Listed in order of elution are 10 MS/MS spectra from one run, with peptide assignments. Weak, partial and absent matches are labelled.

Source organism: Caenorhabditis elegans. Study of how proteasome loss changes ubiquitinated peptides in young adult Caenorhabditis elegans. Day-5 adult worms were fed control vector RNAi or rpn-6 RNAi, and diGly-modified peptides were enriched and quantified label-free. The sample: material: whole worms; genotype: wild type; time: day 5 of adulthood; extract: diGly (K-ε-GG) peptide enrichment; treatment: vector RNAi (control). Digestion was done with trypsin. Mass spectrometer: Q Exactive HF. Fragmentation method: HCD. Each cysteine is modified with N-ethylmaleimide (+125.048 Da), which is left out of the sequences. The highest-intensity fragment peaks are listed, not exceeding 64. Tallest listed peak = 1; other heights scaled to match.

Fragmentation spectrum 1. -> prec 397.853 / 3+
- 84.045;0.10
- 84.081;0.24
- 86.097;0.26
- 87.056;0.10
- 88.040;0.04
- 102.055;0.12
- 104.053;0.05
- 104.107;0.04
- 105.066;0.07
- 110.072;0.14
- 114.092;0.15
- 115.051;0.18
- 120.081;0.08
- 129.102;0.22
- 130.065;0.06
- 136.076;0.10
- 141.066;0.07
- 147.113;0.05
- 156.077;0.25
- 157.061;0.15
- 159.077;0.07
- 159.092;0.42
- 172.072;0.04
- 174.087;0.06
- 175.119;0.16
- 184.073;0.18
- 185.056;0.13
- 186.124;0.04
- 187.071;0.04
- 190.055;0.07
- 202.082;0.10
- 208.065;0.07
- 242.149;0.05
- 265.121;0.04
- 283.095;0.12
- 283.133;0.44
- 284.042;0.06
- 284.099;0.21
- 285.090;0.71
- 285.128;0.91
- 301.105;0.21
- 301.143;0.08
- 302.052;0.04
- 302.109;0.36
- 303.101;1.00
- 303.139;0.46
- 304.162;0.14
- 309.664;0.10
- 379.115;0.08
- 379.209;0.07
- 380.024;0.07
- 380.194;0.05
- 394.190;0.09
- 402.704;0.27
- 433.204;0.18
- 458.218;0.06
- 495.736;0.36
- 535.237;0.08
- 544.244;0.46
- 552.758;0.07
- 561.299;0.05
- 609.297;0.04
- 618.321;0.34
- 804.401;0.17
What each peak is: 175.119 (y1 +R), 304.162 (y2 +E), 433.204 (y3 +E), 561.299 (y4 +K), 618.321 (y5 +G), 309.664 (y5^2+), 804.401 (y6 +W), 402.704 (y6^2+), 495.736 (y8^2+ +GE), 552.758 (y9^2+ +N), 202.082 (b2 +SN), 394.190 (y6-NH3^2+), 458.218 (y7-H2O^2+), 544.244 (y9-NH3^2+), 184.073 (b2-H2O), 185.056 (b2-NH3), 174.087 (a2), 84.045 (immonium E-H2O), 84.081 (immonium K-NH3), 87.056 (immonium N), 102.055 (immonium E), 159.092 (immonium W)
Best match: SNGEWGKEER (almost certain)

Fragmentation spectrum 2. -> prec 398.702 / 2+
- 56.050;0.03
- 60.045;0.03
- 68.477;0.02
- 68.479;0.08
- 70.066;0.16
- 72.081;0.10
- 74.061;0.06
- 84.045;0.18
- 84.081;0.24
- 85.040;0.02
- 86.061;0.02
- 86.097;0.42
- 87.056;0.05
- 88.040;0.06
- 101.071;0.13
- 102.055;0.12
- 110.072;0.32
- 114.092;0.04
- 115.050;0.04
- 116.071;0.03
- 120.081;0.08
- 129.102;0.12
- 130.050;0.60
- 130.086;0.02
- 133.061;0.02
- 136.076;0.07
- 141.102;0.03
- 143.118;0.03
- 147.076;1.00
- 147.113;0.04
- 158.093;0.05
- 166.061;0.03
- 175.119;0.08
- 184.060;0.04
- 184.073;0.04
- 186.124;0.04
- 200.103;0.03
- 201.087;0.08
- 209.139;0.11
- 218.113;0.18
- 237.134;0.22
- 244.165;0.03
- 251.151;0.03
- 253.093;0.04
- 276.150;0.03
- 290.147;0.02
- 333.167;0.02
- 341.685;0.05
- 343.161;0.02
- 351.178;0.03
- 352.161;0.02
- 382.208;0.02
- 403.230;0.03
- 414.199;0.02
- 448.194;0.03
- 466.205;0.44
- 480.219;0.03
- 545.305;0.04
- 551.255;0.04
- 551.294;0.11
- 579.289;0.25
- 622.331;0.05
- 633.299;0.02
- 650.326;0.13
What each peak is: 147.076 (y1 +Q), 218.113 (y2 +A), 237.134 (b2 +HV), 351.178 (b3 +N), 466.205 (b4 +D), 579.289 (b5 +L), 290.147 (b5^2+), 650.326 (b6 +A), 130.050 (y1-NH3), 200.103 (y2-H2O), 201.087 (y2-NH3), 333.167 (b3-H2O), 448.194 (b4-H2O), 633.299 (b6-NH3), 209.139 (a2), 551.294 (a5), 622.331 (a6), 343.161 (internal NDL), 414.199 (internal NDLA), 72.081 (immonium V), 84.045 (immonium Q-NH3), 86.097 (immonium L/I), 87.056 (immonium N), 88.040 (immonium D), 101.071 (immonium Q), 110.072 (immonium H)
Best match: HVNDLAQ (highly likely)

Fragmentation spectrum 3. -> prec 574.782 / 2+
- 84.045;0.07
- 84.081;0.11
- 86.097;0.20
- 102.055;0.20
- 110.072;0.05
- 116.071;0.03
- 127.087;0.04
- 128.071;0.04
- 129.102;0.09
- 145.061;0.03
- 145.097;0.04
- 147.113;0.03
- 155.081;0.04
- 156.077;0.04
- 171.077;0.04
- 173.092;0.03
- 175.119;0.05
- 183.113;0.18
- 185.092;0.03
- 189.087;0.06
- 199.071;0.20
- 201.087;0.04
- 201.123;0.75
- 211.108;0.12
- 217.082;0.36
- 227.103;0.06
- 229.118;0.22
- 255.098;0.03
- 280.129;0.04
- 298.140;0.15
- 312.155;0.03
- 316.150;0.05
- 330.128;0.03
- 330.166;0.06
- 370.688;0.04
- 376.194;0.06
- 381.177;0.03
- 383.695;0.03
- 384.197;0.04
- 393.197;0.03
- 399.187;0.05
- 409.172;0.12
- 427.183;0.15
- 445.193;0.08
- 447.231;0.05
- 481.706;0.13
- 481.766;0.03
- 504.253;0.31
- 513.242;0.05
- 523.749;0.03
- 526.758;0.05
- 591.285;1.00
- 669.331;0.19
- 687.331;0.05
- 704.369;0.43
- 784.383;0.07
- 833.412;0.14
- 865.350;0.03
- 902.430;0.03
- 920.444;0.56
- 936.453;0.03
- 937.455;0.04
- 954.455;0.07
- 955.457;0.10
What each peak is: 175.119 (y1 +R), 376.194 (y3 +NS), 447.231 (y4 +A), 504.253 (y5 +G), 591.285 (y6 +S), 704.369 (y7 +I), 833.412 (y8 +E), 920.444 (y9 +S), 229.118 (b2 +EV), 316.150 (b3 +S), 445.193 (b4 +E), 902.430 (y9-H2O), 211.108 (b2-H2O), 298.140 (b3-H2O), 427.183 (b4-H2O), 102.055 (a1), 201.123 (a2), 145.061 (internal SG), 189.087 (internal SE-CO), 199.071 (internal SE-H2O), 217.082 (internal SE), 312.155 (internal SEI-H2O), 330.166 (internal SEI), 84.045 (immonium E-H2O), 86.097 (immonium L/I)
Best match: EVSEISGANSR (almost certain)

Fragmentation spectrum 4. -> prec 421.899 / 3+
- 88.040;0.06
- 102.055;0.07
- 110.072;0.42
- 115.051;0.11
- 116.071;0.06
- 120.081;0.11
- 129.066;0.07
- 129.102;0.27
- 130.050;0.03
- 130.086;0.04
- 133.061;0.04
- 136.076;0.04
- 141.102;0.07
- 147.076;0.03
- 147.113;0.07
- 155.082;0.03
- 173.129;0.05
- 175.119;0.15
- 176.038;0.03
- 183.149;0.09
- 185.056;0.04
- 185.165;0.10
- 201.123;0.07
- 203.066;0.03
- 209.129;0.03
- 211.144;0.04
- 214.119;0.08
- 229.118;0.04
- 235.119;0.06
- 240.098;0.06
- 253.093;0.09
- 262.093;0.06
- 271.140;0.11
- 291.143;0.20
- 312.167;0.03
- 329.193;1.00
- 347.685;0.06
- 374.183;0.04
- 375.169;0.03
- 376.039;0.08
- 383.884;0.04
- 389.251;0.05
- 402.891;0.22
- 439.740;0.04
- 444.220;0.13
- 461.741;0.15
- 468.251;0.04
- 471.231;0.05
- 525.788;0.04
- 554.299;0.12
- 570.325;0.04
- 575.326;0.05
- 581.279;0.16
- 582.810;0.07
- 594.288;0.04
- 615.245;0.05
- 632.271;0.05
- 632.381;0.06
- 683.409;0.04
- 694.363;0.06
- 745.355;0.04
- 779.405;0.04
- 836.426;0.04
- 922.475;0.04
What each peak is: 175.119 (y1 +R), 329.193 (y3 +PG), 444.220 (y4 +D), 581.279 (y5 +H), 291.143 (y5^2+), 694.363 (y6 +I), 347.685 (y6^2+), 922.475 (y8 +DI), 461.741 (y8^2+), 582.810 (y9^2+ +K(+114.04)), 570.325 (b4), 683.409 (b5 +I), 468.251 (b7^2+ +HD), 312.167 (y3-NH3), 155.082 (internal PG), 201.123 (internal DI-CO), 229.118 (internal DI), 253.093 (internal HD), 88.040 (immonium D), 110.072 (immonium H)
Best match: VK(+114.04)DIIHDPGR (almost certain)

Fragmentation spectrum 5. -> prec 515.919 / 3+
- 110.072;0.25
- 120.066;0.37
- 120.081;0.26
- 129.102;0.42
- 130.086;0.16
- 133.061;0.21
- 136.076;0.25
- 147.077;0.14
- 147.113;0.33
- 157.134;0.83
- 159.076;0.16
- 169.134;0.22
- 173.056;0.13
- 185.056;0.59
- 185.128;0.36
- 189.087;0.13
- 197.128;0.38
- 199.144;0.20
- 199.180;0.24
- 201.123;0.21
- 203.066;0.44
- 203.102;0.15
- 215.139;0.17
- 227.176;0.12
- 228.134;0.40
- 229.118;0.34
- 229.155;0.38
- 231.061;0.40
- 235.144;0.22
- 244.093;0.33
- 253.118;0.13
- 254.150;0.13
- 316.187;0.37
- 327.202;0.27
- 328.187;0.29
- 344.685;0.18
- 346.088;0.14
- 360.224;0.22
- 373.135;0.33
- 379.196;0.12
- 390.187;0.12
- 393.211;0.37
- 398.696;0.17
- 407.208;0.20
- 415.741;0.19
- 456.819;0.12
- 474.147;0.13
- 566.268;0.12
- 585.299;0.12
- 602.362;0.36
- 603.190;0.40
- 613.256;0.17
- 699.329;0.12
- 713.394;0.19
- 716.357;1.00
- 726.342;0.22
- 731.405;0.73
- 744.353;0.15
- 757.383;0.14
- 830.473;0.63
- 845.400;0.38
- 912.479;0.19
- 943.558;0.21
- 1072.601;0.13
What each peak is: 147.113 (y1 +K), 360.224 (y3 +NV), 602.362 (y4 +K(+114.04)), 731.405 (y5 +E), 830.473 (y6 +V), 415.741 (y6^2+), 943.558 (y7 +I), 1072.601 (y8 +E), 231.061 (b2 +DD), 346.088 (b3 +D), 474.147 (b4 +Q), 603.190 (b5 +E), 129.102 (y1-H2O), 130.086 (y1-NH3), 229.155 (y2-NH3), 713.394 (y5-H2O), 203.066 (a2), 373.135 (internal DQE), 585.299 (internal VEK(+114.04)N)
Best match: DDDQEIVEK(+114.04)NVK (almost certain)

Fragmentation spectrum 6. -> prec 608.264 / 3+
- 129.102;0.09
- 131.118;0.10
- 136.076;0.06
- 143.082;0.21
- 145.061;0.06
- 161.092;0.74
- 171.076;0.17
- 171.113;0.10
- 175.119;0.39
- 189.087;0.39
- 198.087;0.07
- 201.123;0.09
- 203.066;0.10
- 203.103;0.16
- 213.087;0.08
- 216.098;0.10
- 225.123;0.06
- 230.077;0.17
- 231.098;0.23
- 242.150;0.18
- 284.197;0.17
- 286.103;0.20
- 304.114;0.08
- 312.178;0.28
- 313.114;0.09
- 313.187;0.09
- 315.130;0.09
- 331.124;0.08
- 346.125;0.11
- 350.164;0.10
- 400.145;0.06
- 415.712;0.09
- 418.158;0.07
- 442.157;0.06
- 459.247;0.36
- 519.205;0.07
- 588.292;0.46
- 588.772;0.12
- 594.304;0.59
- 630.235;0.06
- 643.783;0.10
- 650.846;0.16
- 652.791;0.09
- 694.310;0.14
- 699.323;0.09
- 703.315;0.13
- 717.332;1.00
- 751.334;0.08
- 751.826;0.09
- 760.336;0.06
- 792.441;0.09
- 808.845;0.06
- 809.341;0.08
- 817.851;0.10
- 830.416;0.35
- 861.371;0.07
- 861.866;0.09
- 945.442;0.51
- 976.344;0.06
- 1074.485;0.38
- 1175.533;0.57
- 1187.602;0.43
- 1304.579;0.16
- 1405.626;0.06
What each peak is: 175.119 (y1 +R), 312.178 (y2 +H), 459.247 (y3 +F), 588.292 (y4 +E), 717.332 (y5 +E), 830.416 (y6 +I), 415.712 (y6^2+), 945.442 (y7 +D), 1074.485 (y8 +E), 1175.533 (y9 +T), 1304.579 (y10 +E), 652.791 (y10^2+), 1405.626 (y11 +T), 703.315 (y11^2+), 760.336 (y12^2+ +N), 817.851 (y13^2+ +D), 861.371 (y14^2+ +S), 189.087 (b2 +TS), 304.114 (b3 +D), 418.158 (b4 +N), 519.205 (b5 +T), 699.323 (y5-H2O), 350.164 (y5-H2O^2+), 643.783 (y10-H2O^2+), 694.310 (y11-H2O^2+), 751.334 (y12-H2O^2+), 751.826 (y12-NH3^2+), 808.845 (y13-H2O^2+), 809.341 (y13-NH3^2+), 171.076 (b2-H2O), 286.103 (b3-H2O), 400.145 (b4-H2O), 630.235 (b6-H2O), 976.344 (b9-NH3), 161.092 (a2), 198.087 (internal NT-H2O), 203.066 (internal SD), 203.103 (internal TE-CO), 213.087 (internal TE-H2O), 216.098 (internal NT), 230.077 (internal DN), 231.098 (internal TE), 313.114 (internal DNT-H2O), 331.124 (internal DNT), 346.125 (internal TED), 861.866 (y14^2+ 13C)
Best match: TSDNTETEDIEEFHR (almost certain)

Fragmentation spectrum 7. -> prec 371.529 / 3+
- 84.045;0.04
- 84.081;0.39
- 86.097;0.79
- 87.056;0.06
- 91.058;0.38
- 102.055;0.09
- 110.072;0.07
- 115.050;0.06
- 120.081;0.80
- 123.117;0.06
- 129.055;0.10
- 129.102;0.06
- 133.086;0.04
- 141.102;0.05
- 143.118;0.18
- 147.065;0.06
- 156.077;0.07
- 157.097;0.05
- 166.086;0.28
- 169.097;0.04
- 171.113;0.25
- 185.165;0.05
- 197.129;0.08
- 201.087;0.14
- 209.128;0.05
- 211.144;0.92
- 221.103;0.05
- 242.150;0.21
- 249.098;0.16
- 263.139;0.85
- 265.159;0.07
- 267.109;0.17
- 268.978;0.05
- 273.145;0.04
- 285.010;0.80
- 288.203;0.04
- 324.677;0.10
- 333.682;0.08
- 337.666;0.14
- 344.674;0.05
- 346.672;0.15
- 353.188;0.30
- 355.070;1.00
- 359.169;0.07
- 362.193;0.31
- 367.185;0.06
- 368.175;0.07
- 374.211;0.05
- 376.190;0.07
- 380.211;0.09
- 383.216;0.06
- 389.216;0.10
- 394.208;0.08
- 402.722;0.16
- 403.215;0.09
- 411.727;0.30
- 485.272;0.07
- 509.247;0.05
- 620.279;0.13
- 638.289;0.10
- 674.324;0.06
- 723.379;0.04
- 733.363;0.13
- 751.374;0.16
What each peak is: 166.086 (y1 +F), 263.139 (y2 +P), 267.109 (b2 +EH), 509.247 (b3 +K(+114.04)), 638.289 (b4 +E), 751.374 (b5 +I), 376.190 (b5^2+), 249.098 (b2-H2O), 620.279 (b4-H2O), 733.363 (b5-H2O), 367.185 (b5-H2O^2+), 102.055 (a1), 723.379 (a5), 485.272 (internal K(+114.04)EI), 84.045 (immonium E-H2O), 86.097 (immonium L/I), 110.072 (immonium H), 120.081 (immonium F)
Best match: EHK(+114.04)EIVPF (almost certain)

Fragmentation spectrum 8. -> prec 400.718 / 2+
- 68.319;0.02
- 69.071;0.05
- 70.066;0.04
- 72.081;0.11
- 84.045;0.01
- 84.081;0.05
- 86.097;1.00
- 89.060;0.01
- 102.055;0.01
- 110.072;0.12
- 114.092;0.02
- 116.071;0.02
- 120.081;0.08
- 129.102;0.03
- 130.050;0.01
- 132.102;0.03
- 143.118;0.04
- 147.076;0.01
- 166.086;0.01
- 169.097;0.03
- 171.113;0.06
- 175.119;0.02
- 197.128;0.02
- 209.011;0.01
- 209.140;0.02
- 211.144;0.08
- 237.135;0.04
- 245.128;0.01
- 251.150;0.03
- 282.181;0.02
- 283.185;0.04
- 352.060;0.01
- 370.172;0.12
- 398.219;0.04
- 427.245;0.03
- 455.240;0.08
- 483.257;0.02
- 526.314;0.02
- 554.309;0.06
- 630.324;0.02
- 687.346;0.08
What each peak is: 370.172 (y3 +HVD), 483.257 (y4 +I), 630.324 (y5 +F), 687.346 (y6 +G), 171.113 (b2 +IG), 143.118 (a2), 209.140 (internal HV-CO), 237.135 (internal HV), 251.150 (internal IH), 398.219 (internal FIH), 455.240 (internal GFIH), 72.081 (immonium V), 86.097 (immonium L/I), 110.072 (immonium H), 120.081 (immonium F)
Best match: IGFIHVD (about even)

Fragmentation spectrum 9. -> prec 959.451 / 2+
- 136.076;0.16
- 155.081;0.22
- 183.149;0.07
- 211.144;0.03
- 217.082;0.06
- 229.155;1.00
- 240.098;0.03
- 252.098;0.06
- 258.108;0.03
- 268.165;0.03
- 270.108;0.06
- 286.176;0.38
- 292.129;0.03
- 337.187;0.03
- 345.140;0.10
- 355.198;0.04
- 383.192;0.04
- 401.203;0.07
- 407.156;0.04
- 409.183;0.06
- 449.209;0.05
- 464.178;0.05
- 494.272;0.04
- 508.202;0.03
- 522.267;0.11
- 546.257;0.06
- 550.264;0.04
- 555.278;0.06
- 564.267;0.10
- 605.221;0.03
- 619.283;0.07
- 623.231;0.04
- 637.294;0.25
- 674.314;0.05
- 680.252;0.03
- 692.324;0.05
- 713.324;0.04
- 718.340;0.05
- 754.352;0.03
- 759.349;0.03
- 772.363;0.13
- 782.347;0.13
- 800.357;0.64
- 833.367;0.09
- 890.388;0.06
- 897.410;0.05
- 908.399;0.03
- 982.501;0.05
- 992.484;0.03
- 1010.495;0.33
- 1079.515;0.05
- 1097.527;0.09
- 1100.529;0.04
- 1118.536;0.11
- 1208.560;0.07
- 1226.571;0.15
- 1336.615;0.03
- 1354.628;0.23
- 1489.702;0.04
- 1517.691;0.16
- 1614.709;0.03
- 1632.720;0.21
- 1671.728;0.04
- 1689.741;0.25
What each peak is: 229.155 (y2 +PL), 286.176 (y3 +G), 401.203 (y4 +D), 564.267 (y5 +Y), 692.324 (y6 +Q), 908.399 (y8 +SE), 1118.536 (y10 +PI), 409.183 (b4), 522.267 (b5 +L), 637.294 (b6 +D), 800.357 (b7 +Y), 897.410 (b8 +P), 449.209 (b8^2+), 1010.495 (b9 +I), 1097.527 (b10 +S), 1226.571 (b11 +E), 1354.628 (b12 +Q), 1517.691 (b13 +Y), 759.349 (b13^2+), 1632.720 (b14 +D), 1689.741 (b15 +G), 211.144 (y2-H2O), 268.165 (y3-H2O), 383.192 (y4-H2O), 546.257 (y5-H2O), 674.314 (y6-H2O), 890.388 (y8-H2O), 1100.529 (y10-H2O), 619.283 (b6-H2O), 782.347 (b7-H2O), 992.484 (b9-H2O), 1079.515 (b10-H2O), 1208.560 (b11-H2O), 1336.615 (b12-H2O), 1614.709 (b14-H2O), 1671.728 (b15-H2O), 494.272 (a5), 772.363 (a7), 982.501 (a9), 1489.702 (a13), 155.081 (internal GP), 217.082 (internal SE), 240.098 (internal EQ-H2O), 258.108 (internal EQ), 270.108 (internal DGP), 292.129 (internal QY), 345.140 (internal SEQ), 407.156 (internal QYD), 464.178 (internal QYDG), 508.202 (internal SEQY), 550.264 (internal PSHLD), 555.278 (internal PISEQ), 713.324 (internal PSHLDY), 718.340 (internal PISEQY), 136.076 (immonium Y)
Best match: SPSHLDYPISEQYDGPL (almost certain)

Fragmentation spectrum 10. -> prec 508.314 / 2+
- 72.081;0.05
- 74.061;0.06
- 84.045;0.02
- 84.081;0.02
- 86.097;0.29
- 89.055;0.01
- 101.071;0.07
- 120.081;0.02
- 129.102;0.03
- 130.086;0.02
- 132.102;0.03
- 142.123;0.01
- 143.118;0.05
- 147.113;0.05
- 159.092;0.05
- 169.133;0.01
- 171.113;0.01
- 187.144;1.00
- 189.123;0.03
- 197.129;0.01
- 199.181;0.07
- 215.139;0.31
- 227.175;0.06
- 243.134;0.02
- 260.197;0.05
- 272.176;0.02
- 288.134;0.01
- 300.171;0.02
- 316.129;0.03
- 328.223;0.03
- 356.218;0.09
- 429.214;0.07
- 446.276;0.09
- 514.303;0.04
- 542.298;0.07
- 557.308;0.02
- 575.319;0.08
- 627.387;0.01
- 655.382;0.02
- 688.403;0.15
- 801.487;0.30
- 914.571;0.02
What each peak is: 147.113 (y1 +K), 260.197 (y2 +I), 446.276 (y3 +W), 575.319 (y4 +E), 688.403 (y5 +L), 801.487 (y6 +L), 914.571 (y7 +L), 215.139 (b2 +TL), 328.223 (b3 +L), 129.102 (y1-H2O), 130.086 (y1-NH3), 557.308 (y4-H2O), 197.129 (b2-H2O), 74.061 (a1), 187.144 (a2), 199.181 (internal LL-CO), 227.175 (internal LL), 243.134 (internal LE), 272.176 (internal WI-CO), 288.134 (internal EW-CO), 300.171 (internal WI), 316.129 (internal EW), 356.218 (internal LLE), 429.214 (internal LEW), 542.298 (internal LLEW), 84.045 (immonium E-H2O), 84.081 (immonium K-NH3), 86.097 (immonium L/I), 159.092 (immonium W)
Best match: TLLLEWIK (almost certain)